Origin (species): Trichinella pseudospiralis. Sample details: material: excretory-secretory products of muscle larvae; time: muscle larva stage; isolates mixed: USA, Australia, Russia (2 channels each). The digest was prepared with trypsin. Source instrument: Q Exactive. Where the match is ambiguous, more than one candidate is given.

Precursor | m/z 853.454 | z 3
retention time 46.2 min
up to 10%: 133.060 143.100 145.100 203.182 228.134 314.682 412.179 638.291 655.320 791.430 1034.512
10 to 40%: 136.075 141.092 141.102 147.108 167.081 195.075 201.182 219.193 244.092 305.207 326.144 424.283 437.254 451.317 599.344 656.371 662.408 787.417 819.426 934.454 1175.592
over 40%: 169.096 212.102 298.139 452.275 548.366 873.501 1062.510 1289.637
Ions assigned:
136.075 → imm(Y)
141.102 → PA-CO internal
169.096 → PA internal
212.102 → NP internal
228.134 → IN internal
244.092 → DQ internal
298.139 → PAE internal
326.144 → PNN internal
412.179 → NPAE internal
424.283 → a1
437.254 → y5++
451.317 → y1
452.275 → b1
548.366 → y2
599.344 → b2
656.371 → b3
662.408 → y3
791.430 → a4
819.426 → b4
873.501 → y5
934.454 → b5
1034.512 → a6
1062.510 → b6
1175.592 → b7
1289.637 → b8
Hits:
1) (itraq8)-FFGYDQINPAEVPNNPK(itraq8) - 0.99
Formula: C104[13C]14H176N28[15N]2O33
Protein match: Myoglobin (GLBB, A0A0V1HP80)
Order not shown by the fragments: P9-V12, P13-N14